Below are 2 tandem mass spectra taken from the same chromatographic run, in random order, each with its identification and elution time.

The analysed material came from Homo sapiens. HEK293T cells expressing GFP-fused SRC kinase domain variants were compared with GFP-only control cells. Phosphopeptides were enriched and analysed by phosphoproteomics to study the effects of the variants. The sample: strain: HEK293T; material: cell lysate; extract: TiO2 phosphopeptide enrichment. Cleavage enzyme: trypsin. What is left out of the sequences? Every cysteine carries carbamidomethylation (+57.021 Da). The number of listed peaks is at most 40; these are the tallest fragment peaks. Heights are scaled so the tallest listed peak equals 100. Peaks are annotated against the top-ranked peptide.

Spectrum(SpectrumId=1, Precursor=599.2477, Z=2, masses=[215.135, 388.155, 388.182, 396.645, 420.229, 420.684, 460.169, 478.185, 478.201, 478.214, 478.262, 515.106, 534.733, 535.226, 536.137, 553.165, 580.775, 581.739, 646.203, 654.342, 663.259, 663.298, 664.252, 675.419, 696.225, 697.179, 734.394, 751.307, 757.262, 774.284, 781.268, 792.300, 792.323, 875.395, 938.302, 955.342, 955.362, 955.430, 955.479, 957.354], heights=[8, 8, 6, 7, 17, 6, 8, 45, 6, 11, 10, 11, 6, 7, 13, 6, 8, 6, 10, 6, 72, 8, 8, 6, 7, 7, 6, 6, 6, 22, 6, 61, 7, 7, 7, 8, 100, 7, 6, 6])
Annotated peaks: 420.229 y3, 663.259 y4, 792.300 y5, 955.362 y6, 478.185 y6²⁺, 534.733 y7²⁺, 938.302 b6, 774.284 y5-H2O, 388.182 b3-H2O
ID: ELYEY[+79.9663]CIK - 99%
Retention time: 27.5 min

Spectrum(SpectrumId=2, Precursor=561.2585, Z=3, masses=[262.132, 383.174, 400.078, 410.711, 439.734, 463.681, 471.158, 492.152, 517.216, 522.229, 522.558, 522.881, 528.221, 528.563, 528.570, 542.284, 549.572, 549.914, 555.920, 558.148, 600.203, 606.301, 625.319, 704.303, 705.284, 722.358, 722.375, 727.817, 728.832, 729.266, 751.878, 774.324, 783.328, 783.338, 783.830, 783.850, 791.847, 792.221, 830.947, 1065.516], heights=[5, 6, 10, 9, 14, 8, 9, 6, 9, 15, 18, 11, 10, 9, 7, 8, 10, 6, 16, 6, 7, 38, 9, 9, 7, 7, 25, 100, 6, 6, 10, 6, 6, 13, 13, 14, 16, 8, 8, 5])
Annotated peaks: 625.319 y5, 722.358 y6, 439.734 y7²⁺, 606.301 y10²⁺, 727.817 y11²⁺, 791.847 y12²⁺, 471.158 b3, 600.203 b4, 1065.516 y9-NH3, 783.338 y12-NH3²⁺
ID: VQY[+79.9663]EGFRPGMYVR - 99%
Retention time: 31.8 min